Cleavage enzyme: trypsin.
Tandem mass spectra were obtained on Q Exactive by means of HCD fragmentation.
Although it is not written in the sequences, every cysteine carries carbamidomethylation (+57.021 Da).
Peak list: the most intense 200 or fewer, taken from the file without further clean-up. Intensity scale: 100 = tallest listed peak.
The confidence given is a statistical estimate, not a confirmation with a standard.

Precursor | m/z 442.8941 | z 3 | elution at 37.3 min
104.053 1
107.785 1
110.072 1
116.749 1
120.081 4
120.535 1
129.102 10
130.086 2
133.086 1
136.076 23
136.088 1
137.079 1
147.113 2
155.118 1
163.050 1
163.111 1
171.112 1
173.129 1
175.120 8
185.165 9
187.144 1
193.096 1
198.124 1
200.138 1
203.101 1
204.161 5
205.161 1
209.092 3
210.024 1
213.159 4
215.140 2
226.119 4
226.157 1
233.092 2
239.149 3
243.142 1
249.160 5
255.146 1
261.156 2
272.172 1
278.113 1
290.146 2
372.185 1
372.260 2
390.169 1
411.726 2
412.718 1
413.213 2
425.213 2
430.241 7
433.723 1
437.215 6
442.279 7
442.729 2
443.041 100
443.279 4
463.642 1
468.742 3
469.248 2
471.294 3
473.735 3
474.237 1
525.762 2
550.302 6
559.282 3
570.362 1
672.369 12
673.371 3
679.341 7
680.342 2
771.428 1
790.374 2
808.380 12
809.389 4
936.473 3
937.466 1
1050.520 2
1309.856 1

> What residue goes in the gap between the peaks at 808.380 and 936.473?
The gap amounts to 128.093; the matching residue is lysine (K) at residue mass 128.095.

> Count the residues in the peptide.
Its length is 10 residues.

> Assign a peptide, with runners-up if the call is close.
LYNKEELFDR
Reliability: 0.99

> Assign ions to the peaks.
120.081 -> imm F; 136.076 -> imm Y; 137.079 -> imm Y isotope; 175.120 -> y1; 249.160 -> a2; 278.113 -> internal YN; 290.146 -> y2; 372.185 -> internal NKE; 437.215 -> y3; 468.742 -> y7²⁺; 469.248 -> y7²⁺ isotope; 525.762 -> y8²⁺; 550.302 -> y4; 679.341 -> y5; 680.342 -> y5 isotope; 790.374 -> y6-H2O; 808.380 -> y6; 809.389 -> y6 isotope; 936.473 -> y7; 1050.520 -> y8

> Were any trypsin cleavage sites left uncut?
1 in total, after K4.